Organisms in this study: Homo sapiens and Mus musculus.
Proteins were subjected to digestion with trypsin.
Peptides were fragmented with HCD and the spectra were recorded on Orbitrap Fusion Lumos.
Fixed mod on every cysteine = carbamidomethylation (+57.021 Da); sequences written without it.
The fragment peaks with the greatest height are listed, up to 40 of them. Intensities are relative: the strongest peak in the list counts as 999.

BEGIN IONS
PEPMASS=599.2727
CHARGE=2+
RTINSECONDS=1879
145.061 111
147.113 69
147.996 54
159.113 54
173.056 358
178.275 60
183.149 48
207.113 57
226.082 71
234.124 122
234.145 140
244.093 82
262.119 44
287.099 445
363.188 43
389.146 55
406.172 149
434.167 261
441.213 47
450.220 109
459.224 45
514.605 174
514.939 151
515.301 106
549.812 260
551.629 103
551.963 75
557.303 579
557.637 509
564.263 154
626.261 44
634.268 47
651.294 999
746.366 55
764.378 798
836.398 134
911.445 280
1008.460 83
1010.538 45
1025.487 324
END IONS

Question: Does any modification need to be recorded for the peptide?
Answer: Yes, modified as follows: carbamylation on the N-terminus.

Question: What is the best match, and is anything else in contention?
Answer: (carb)-ENFLSNSESK - 90%

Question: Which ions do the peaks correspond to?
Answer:
651.294: y(6)
764.378: y(7)
287.099: b(2)
173.056: b(1)
1025.487: y(9)
911.445: y(8)
434.167: b(3)
564.263: y(5)
406.172: a(3)
234.145: y(2)
234.124: NF-CO internal
145.061: a(1)
450.220: y(4)
1008.460: y(9)-NH3
147.113: y(1)
746.366: y(7)-H2O
634.268: y(6)-NH3
262.119: NF internal
363.188: y(3)

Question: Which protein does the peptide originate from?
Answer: Homeobox protein SIX4 (SIX4, Q9UIU6, Homo sapiens), residues 723 to 732.